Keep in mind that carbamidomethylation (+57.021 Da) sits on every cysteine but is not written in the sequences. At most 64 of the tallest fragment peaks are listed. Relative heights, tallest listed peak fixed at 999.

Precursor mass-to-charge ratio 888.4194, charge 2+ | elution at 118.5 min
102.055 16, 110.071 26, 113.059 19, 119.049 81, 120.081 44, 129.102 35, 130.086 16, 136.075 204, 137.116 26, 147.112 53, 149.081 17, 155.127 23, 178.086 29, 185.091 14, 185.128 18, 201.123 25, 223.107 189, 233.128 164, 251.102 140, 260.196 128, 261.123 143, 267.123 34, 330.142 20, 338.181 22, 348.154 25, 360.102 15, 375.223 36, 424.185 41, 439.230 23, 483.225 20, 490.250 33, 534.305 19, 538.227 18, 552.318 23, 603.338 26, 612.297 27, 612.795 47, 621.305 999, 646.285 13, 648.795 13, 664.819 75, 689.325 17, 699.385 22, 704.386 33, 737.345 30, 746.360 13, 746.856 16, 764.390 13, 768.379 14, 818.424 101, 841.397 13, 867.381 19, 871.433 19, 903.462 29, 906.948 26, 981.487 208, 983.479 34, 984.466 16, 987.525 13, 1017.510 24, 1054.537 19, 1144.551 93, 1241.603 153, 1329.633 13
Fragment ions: 129.102 y1-H2O, 130.086 y1-NH3, 136.075 imm Y, 147.112 y1, 185.091 internal-SP, 223.107 internal-YS-CO, 233.128 internal-PY-CO, 251.102 internal-YS, 260.196 y2, 261.123 internal-PY, 330.142 internal-YSP-H2O, 348.154 internal-YSP, 375.223 y3, 424.185 internal-PYY, 490.250 y4, 538.227 internal-PYYN, 603.338 y5, 612.297 y10-H2O++, 612.795 y10-NH3++, 621.305 y10++, 664.819 y11++, 704.386 y6, 737.345 y12-H2O++, 746.360 y12++, 746.856 y12++ isotope, 818.424 y7, 981.487 y8, 1144.551 y9, 1241.603 y10
Peptide: (ac)-KNYSPYYNTIDDLK
ID confidence: 0.75
Also possible: K(ac)NYSPYYNTIDDLK, probability 0.15
Same sequence; the site is what is uncertain.
Protein: Keratin, type I cytoskeletal 9 (KRT9, P35527)
Protein positions: 199-212
Species: Homo sapiens
Precursor neutral mass: 1774.824 Da

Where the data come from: Organism of origin: Homo sapiens. Sample conditions: material: breast tumour tissue (FFPE) spiked with super-SILAC mix. Fragmentation technique: HCD.